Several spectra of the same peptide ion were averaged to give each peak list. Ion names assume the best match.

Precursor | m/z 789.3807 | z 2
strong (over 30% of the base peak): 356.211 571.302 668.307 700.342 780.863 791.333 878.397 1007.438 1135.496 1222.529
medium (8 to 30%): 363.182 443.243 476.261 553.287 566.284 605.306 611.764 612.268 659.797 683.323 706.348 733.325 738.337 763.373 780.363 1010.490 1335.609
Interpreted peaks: 363.182: y3+ +SEK; 476.261: y4+ +L; 605.306: y5+ +E; 706.348: y6+ +T; 763.373: y7+ +G; 878.397: y8+ +N[+0.9840]; 1007.438: y9+ +E; 1135.496: y10+ +Q; 1222.529: y11+ +S; 611.764: y11++; 1335.609: y12+ +I; 668.307: y12++; 356.211: b3+ +LEI; 443.243: b4+ +S; 571.302: b5+ +Q; 700.342: b6+ +E; 659.797: y12-NH3++; 553.287: b5-H2O+; 780.363: precursor-H2O++; 780.863: precursor-NH3++; 612.268: y11++ iso1
Candidates:
- LEISQEN[+0.9840]GTELSEK (prob. 0.99)
Elemental formula: C65H108N16O29 | Explained intensity: 85% | Residues the ladder does not order: L1-E2, S12-K14

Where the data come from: The sample originates from Zea mays. The technique used to fragment the peptides was CID.